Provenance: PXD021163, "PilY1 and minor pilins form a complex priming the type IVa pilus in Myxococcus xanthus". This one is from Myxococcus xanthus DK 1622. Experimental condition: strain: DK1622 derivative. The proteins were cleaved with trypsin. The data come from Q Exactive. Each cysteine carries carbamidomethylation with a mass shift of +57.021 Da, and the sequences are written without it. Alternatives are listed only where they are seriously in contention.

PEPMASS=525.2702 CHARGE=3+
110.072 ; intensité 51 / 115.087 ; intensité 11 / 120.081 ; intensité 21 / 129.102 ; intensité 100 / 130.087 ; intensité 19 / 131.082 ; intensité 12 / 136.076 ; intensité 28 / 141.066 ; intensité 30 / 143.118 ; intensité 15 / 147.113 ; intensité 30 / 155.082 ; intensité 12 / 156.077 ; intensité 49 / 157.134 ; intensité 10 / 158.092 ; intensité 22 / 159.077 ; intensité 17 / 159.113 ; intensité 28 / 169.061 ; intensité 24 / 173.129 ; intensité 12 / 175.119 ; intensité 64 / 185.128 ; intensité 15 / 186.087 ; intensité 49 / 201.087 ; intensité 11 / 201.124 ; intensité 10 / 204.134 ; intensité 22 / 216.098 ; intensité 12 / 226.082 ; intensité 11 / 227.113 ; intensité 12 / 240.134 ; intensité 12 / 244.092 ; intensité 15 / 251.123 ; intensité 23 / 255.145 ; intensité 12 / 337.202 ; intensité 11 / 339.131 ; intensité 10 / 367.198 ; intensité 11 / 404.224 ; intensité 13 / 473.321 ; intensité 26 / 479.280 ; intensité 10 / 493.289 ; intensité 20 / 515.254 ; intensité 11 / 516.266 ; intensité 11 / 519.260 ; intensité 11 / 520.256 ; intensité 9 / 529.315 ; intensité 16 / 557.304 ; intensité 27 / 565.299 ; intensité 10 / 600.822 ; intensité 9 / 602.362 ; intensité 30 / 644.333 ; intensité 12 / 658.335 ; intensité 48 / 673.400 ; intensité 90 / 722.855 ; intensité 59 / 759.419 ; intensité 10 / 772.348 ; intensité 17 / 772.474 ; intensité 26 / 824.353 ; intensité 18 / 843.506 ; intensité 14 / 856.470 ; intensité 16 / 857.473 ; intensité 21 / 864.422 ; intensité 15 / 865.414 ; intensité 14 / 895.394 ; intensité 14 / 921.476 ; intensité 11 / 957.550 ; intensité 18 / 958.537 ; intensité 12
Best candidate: ANTSNENAVAEAVKR
Probability: 99%
Mods: none
Chemical formula: C63H108N22O25
Theoretical neutral mass: 1572.7856 Da
Precursor error: +2.0 ppm
Share of listed intensity explained: 29%
Cleavages seen: 10 of 14
Order not shown by the fragments: A1-N2, N5-E6, A12-K14
Interpreted peaks:
- a2, 158.092
- b2-NH3, 169.061
- y1, 175.119
- b2, 186.087
- y6 2+, 337.202
- y4, 473.321
- y9 2+, 479.280
- y11 2+, 600.822
- y5, 602.362
- y12 2+, 644.333
- y6, 673.400
- y7, 772.474
- y8, 843.506
- y9, 957.550